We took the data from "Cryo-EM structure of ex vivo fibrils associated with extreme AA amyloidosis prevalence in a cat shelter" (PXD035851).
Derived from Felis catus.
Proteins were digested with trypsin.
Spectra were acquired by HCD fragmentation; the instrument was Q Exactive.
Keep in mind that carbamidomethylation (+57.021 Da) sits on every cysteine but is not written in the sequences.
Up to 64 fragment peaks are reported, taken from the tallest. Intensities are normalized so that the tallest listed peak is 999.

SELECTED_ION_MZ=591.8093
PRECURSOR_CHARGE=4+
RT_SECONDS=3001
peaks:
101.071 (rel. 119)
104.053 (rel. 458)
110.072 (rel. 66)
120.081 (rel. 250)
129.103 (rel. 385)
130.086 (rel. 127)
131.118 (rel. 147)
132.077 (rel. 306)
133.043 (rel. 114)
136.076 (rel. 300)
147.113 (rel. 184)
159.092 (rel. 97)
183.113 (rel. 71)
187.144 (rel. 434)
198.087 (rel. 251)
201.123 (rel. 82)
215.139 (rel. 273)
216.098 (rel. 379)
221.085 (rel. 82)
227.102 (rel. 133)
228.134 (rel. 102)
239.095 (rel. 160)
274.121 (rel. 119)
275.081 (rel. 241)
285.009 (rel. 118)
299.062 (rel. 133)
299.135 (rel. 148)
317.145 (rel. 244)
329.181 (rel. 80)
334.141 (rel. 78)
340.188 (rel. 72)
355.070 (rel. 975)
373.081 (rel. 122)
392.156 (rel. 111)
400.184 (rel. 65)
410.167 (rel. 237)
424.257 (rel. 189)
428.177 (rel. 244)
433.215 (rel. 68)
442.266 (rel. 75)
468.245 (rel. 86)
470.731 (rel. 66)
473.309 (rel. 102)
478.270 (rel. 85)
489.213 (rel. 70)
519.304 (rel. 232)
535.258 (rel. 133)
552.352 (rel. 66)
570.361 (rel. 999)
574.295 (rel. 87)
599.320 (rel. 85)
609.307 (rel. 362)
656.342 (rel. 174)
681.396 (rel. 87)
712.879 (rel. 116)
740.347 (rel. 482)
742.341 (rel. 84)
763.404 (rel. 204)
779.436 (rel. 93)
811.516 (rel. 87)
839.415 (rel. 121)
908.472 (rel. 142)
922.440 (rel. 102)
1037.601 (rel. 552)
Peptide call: KFTTMMVTLNCPELQPPTKK (almost certain)
Molecular formula: C104H174N26O30S3
Matched intensity: 48%
Backbone bonds with an ion: 11 of 19
From protein: Gremlin-1 (GREM1, A0ABI7ZSN2)
Location: 204-223
Protein's organism: Felis catus
Neutral mass: 2363.208 Da
Stretches of unproven order: K1-T4, P12-Q15, P17-K19
Fragment annotation: imm. Q (101.071), imm. M (104.053), imm. F (120.081), y1-H2O (129.103), y1-NH3 (130.086), imm. C(cam) (133.043), y1 (147.113), int(TLN) (329.181), int(TTM) (334.141), int(PEL) (340.188), int(PPTK) (424.257), int(PELQ) (468.245), b8 2+ (470.731), y4 (473.309), b4 (478.270), int(TLNC) (489.213), y9 2+ (519.304), y5-H2O (552.352), y5 (570.361), y10 2+ (599.320), b5 (609.307), y11 2+ (656.342), y6-NH3 (681.396), y12 2+ (712.879), b6 (740.347), y13 2+ (763.404), b7 (839.415), y9 (1037.601)